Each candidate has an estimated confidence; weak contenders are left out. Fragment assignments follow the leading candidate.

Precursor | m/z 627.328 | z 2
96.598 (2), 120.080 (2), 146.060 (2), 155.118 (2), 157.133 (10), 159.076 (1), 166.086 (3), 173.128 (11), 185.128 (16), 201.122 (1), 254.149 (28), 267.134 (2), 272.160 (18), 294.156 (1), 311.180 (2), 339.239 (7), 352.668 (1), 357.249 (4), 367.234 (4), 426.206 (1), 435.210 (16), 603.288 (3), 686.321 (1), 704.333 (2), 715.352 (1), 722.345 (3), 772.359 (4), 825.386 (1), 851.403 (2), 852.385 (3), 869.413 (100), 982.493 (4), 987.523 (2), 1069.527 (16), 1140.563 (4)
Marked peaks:
166.086  y1+ +F
267.134  y2+ +T
772.359  y6+
869.413  y7+ +P
435.210  y7++
982.493  y8+ +I
1069.527  y9+ +S
1140.563  y10+ +A
185.128  b2+ +LA
272.160  b3+ +S
987.523  b9+
851.403  y7-H2O+
852.385  y7-NH3+
426.206  y7-H2O++
254.149  b3-H2O+
367.234  b4-H2O+
157.133  a2+
159.076  internal AS
173.128  internal SI-CO
201.122  internal SI
311.180  internal PGR
603.288  internal PGRYE
704.333  internal PGRYET
120.080  imm(F)
Proposed sequence: LASIPGRYETF
Confidence in the match: secure
Could also be: nothing close
Mods: none | Explained intensity: 91% | Bond coverage: 7 of 10 | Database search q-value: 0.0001 | Precursor neutral mass: 1252.641 Da | Peptide ends: one end was not made by the enzyme

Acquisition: Sampled organism(s): Arabidopsis thaliana. The sample: genotype: DCS1 overexpression (YFP tag); treatment: immunoprecipitation bait DCS1 (YFP tag). Proteins were proteolysed with trypsin. Spectra were acquired by HCD fragmentation; the instrument was Orbitrap Fusion.